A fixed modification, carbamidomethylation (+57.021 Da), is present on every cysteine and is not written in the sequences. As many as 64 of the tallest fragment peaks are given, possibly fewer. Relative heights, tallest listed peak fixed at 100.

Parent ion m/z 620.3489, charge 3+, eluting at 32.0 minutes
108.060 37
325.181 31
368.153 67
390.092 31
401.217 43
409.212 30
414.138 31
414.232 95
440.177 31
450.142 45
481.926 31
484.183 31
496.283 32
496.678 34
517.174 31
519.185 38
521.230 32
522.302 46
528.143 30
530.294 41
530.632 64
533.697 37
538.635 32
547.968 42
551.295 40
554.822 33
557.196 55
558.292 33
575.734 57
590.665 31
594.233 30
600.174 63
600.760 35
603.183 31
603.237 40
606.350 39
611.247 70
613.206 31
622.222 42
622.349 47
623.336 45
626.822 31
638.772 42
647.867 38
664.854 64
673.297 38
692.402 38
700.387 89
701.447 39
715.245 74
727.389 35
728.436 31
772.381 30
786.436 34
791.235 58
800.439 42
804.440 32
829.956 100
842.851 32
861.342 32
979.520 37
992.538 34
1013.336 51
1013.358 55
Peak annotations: 829.956 [y14^2]; 414.232 [y3-H2O]; 622.349 [b11^2]; 522.302 [b5]; 992.538 [y8-NH3]; 554.822 [y9^2]; 558.292 [b10^2]; 496.283 [y8-H2O^2]; 409.212 [b4]
Leading candidate: TVAHLQTVQHKLAELK[+43.0058] [30%]; or something else [70%]
Observed mass: 1858.025 Da

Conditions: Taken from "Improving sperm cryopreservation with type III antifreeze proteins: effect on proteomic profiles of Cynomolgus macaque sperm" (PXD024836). The sample: organism: Macaca fascicularis; material: sperm. Digest: trypsin. Instrument used: timsTOF Pro.